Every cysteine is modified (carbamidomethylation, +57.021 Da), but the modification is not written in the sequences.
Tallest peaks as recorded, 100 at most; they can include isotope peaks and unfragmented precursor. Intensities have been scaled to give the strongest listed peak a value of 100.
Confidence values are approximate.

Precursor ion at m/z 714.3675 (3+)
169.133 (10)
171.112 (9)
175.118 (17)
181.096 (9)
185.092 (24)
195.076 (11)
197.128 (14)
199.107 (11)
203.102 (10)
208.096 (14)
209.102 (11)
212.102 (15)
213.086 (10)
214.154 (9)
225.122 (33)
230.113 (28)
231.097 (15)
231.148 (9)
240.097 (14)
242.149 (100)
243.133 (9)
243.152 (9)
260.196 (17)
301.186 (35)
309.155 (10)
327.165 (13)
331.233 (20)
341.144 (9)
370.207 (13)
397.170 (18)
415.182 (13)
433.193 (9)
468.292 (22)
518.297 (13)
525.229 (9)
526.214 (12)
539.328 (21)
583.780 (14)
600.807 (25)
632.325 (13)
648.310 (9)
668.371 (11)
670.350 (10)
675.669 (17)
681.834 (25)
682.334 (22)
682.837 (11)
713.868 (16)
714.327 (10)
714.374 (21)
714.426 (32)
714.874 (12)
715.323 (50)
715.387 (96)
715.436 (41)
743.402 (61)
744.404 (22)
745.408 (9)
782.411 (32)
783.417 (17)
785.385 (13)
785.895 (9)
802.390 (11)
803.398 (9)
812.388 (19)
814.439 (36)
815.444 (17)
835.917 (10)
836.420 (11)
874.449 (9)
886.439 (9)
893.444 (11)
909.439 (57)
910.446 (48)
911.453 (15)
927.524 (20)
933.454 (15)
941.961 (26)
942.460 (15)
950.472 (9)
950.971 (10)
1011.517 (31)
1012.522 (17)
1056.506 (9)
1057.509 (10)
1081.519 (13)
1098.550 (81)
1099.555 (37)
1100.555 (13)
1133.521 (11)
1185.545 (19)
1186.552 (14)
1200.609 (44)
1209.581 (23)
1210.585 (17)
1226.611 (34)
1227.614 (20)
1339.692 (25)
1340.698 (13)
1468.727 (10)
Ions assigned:
m/z 260.20: y2
m/z 331.23: y3
m/z 468.29: y4
m/z 539.33: y5
m/z 668.37: y6
m/z 782.41: y7
m/z 1011.52: y9
m/z 1098.55: y10
m/z 1226.61: y11
m/z 1339.69: y12
m/z 670.35: y12²⁺
m/z 1468.73: y13
m/z 835.92: y15²⁺
m/z 886.44: y16²⁺
m/z 950.47: y17²⁺
m/z 242.15: b2
m/z 370.21: b3
m/z 802.39: b7
m/z 893.44: y8-NH3
m/z 1081.52: y10-NH3
m/z 1209.58: y11-NH3
m/z 941.96: y17-NH3²⁺
m/z 225.12: b2-NH3
m/z 214.15: a2
m/z 433.19: TTTE internal
m/z 243.15: b2 13C
m/z 783.42: y7 13C
m/z 803.40: b7 13C
m/z 836.42: y15²⁺ 13C
m/z 942.46: y17-NH3²⁺ 13C
m/z 950.97: y17²⁺ 13C
m/z 1012.52: y9 13C
m/z 1099.56: y10 13C
m/z 1100.56: y10 13C2
m/z 1210.59: y11-NH3 13C
m/z 1227.61: y11 13C
m/z 1340.70: y12 13C
Peptide call: LQQTTTELQSTQNEAHALK [very high, 99%]
Modified residues: none | Elemental formula: C89H149N27O34 | Intensity explained: 39% | Bond coverage: 14 of 18 | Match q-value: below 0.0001 | From protein: Golgin B1 (golgb1, A0A671VXN4) | Protein positions: 2281-2299 | Organism: Sparus aurata | Order not fixed by the main ion series: L1-Q2, T11-Q12, L18-K19

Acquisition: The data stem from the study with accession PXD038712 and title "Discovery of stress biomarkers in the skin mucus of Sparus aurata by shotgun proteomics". This one is from Sparus aurata. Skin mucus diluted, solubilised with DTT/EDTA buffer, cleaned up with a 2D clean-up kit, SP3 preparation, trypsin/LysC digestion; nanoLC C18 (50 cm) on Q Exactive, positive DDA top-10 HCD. The sample: material: skin mucus; treatment: hypoxia. The enzyme used for digestion was trypsin. Acquired on Q Exactive.